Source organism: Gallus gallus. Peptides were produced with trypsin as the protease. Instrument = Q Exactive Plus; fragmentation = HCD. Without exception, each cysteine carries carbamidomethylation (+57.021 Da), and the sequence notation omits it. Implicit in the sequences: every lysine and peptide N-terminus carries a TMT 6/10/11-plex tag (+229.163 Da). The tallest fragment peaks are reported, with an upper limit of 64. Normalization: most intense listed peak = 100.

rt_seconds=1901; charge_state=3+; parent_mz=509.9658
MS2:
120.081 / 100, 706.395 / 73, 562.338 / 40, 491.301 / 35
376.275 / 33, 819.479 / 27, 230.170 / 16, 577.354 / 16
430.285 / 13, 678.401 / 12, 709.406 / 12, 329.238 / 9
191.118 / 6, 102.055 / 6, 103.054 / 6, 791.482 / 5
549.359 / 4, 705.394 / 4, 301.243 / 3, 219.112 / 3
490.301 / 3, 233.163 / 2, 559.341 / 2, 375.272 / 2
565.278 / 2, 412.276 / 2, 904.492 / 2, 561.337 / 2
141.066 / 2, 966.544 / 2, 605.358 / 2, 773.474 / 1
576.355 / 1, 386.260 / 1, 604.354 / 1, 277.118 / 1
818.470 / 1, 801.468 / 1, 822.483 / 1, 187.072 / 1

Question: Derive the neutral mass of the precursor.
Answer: 1526.876 Da; that is (m/z − 1.00728) times 3.

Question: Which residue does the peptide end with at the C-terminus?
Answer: Residue: lysine (K).

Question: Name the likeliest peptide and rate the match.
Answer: {"VTFELFADK": "99%"}

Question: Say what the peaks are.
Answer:
376.275,y1 +K
491.301,y2 +D
562.338,y3 +A
709.406,y4 +F
822.483,y5 +L
329.238,b1 +V
430.285,b2 +T
577.354,b3 +F
706.395,b4 +E
819.479,b5 +L
966.544,b6 +F
412.276,b2-H2O
559.341,b3-H2O
801.468,b5-H2O
301.243,a1
549.359,a3
678.401,a4
791.482,a5
187.072,internal-AD
191.118,internal-FA-CO
219.112,internal-FA
277.118,internal-FE
102.055,imm. E
120.081,imm. F
230.170,cleaved tag

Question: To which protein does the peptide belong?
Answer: Peptidyl-prolyl cis-trans isomerase (D0EKR3), residues 20 to 28.

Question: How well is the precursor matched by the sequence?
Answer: The calculated m/z comes out at 509.9656, for an error of +0.4 ppm.

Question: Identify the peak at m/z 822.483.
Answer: m/z 822.483 corresponds to y5, i.e. the last 5 residues (LFADK), charge 1+.